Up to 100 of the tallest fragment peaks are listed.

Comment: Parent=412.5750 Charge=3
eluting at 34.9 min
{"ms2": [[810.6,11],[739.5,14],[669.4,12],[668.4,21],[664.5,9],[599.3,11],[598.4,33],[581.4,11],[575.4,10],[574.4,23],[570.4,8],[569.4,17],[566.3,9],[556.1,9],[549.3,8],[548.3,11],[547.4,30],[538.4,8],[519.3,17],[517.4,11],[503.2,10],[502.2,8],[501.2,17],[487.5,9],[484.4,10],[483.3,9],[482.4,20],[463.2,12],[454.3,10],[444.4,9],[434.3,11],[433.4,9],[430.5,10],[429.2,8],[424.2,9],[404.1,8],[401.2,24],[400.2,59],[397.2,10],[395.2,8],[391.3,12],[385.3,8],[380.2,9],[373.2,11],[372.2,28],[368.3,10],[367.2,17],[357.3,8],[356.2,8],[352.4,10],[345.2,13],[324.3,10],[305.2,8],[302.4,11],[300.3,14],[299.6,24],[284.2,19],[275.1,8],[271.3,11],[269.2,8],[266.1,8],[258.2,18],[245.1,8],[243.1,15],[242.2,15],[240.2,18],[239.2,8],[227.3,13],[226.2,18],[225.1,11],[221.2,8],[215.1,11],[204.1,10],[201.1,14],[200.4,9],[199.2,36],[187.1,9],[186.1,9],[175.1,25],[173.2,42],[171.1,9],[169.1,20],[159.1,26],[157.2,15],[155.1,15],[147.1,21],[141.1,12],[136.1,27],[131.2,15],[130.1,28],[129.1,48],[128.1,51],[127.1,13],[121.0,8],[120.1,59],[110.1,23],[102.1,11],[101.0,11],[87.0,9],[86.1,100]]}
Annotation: y1 +K (147.1); y2 +H (284.2); y3 +L (397.2); y3^2 (199.2); y5 +AT (569.4); y6 +V (668.4); y7 +A (739.5); y8 +A (810.6); y9^2 +P (454.3); b2 +AS (159.1); y2-18 (266.1); immonium L/I (86.1); immonium H (110.1); y5 13C (570.4); y6 13C (669.4)
Best hit: ASLGPAAVATLHK
Match probability: 0.99
Competing matches: none in contention
Mods: none
Elemental formula: C55H94N16O16
Monoisotopic mass: 1234.7034 Da
Intensity explained: 21%
Bonds covered: 9 of 12
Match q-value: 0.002
Protein: CRAL/TRIO domain protein (TGME49_282170, S8GEX7)
Taxon: Toxoplasma gondii
Order not shown by the fragments: A1-S2, L3-G4, A9-T10

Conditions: Organism: Toxoplasma gondii. The digesting enzyme was trypsin. Which instrument? Orbitrap Eclipse. Low-resolution MS/MS; allow 0.5 m/z on fragment masses.